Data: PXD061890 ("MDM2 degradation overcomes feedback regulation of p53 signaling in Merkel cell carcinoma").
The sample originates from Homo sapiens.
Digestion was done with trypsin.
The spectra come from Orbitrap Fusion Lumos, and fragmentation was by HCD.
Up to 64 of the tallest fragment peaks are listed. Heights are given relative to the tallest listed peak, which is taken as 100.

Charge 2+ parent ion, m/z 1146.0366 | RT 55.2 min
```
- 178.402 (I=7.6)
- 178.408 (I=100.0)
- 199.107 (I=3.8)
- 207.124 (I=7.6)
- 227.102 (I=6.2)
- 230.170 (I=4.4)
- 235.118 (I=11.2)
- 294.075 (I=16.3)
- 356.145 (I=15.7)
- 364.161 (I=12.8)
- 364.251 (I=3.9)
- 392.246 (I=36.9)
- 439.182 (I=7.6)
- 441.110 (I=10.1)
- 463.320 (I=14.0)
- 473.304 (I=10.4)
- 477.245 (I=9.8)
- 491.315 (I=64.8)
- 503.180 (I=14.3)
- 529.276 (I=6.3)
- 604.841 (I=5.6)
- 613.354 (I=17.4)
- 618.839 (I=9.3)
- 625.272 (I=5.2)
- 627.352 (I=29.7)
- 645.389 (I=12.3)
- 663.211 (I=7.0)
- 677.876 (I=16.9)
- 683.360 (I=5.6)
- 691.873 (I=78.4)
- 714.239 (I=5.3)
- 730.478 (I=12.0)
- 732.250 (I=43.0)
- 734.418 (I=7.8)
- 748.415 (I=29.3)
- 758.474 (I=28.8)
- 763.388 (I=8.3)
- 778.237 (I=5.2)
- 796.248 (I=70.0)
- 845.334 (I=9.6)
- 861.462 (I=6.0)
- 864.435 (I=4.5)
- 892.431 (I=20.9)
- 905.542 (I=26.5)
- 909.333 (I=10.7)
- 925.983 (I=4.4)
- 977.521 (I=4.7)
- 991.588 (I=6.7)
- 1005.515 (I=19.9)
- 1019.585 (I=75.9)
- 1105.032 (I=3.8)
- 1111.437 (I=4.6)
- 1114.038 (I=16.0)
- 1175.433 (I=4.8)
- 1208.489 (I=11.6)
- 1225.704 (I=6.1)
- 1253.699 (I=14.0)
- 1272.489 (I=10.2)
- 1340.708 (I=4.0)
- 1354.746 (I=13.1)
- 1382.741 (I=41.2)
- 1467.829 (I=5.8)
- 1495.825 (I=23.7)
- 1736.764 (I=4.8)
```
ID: (tmtpro)-SVPGIFNPHEIPEEM(ox)C(cam)D, 0.99
Mods: a TMTpro tag on the N-terminus, oxidation on M15 and carbamidomethylation on C16 | Error: +0.7 ppm | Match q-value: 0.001 | Protein: Exportin-1 (XPO1, O14980) | Position in protein: 1055-1071 | Measured neutral mass: 2290.059 Da | Specificity: one end was not made by the enzyme | Stretches of unproven order: P3-G4, P12-E13, C16-D17
Fragment matches: y2 at 294.08, y3 at 441.11, y6 at 796.25, y7 at 909.33, y9 at 1175.43, y10 at 1272.49, b1 at 392.25, b2 at 491.32, b4 at 645.39, b5 at 758.47, b6 at 905.54, b7 at 1019.59, b9 at 1253.70, b9++ at 627.35, b10 at 1382.74, b10++ at 691.87, b11 at 1495.83, b11++ at 748.42, b13++ at 861.46, b14++ at 925.98, y6-CH4SO at 732.25, y6-H2O at 778.24, y7-CH4SO at 845.33, y9-CH4SO at 1111.44, y10-CH4SO at 1208.49, y15-CH4SO at 1736.76, b2-H2O at 473.30, b9-NH3++ at 618.84, b10-NH3++ at 683.36, a1 at 364.25, a2 at 463.32, a5 at 730.48, a7 at 991.59, a9 at 1225.70, a10 at 1354.75, a11 at 1467.83, precursor-CH4SO++ at 1114.04, int. PE-CO at 199.11, int. PH-CO at 207.12, int. PE at 227.10, int. PH at 235.12, int. PEE at 356.15, int. PHE at 364.16, int. PHEI at 477.25, int. PEEM(ox) at 503.18, int. PGIFN at 529.28, int. PEEM(ox)C(cam) at 663.21